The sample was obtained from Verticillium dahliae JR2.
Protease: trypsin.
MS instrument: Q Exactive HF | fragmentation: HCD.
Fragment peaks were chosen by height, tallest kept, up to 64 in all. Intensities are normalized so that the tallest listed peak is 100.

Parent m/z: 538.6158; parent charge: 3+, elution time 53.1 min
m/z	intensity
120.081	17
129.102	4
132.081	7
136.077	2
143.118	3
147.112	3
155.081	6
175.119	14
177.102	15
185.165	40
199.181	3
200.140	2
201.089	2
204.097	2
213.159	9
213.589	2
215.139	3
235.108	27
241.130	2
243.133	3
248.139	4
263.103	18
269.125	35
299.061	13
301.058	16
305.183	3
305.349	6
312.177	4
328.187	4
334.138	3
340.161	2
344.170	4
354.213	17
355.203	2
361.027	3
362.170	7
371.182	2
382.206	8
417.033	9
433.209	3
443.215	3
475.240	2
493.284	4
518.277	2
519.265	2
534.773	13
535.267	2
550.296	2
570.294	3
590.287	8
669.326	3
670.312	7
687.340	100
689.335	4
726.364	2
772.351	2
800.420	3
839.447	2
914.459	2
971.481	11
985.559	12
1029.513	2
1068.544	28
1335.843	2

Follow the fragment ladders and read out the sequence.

The neutral mass calculated from the precursor m/z 538.6158 and charge 3+ is 1612.826 Da.

In the y series, reading runs from the C-terminus and begins at water plus a proton (19.018):
y1 175.119: +156.101 = R
y2 312.177: +137.058 = H
y3 443.215: +131.038 = M
y4 590.287: +147.072 = F
y5 687.340: +97.053 = P
y6 800.420: +113.080 = L/I
y7 914.459: +114.039 = N
y8 971.481: +57.022 = G
y9 1068.544: +97.063 = P
Delta mass, final y ion to intact peptide (MH+): 545.29 = a stretch that the mass alone does not identify

b series, N-terminal residue first, counted from a proton (1.007):
b2 213.159: +212.152 = a gap consistent with L/I + V
b3 328.187: +115.028 = D

The complement of y 1068.544 lies 218.11 from b 328.187: a gap consistent with A + F

What the steps support is <gap 212.152>D<gap 218.11>PGNLPFMHR; they leave the rest open. Read L as L or I.

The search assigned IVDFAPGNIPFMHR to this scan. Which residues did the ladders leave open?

Gap 212.152 -> IV (212.152)
Gap 218.11 -> FA (218.106)
Peptide mass: 1612.818 Da (calculated).

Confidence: near certain, 99%
Ion assignments:
ion	m/z
immonium F	120.08
internal PG	155.08
y1	175.12
a2	185.17
b2	213.16
internal DF-CO	235.11
internal DF	263.10
internal PGN	269.13
y2	312.18
b3	328.19
internal DFA	334.14
internal APGN	340.16
y5^2	344.17
internal VDF	362.17
internal PGNI	382.21
internal VDFA	433.21
y3	443.22
y9^2	534.77
y10^2	570.29
y4	590.29
y5-NH3	670.31
y5	687.34
y6	800.42
y7	914.46
y8	971.48
y9	1068.54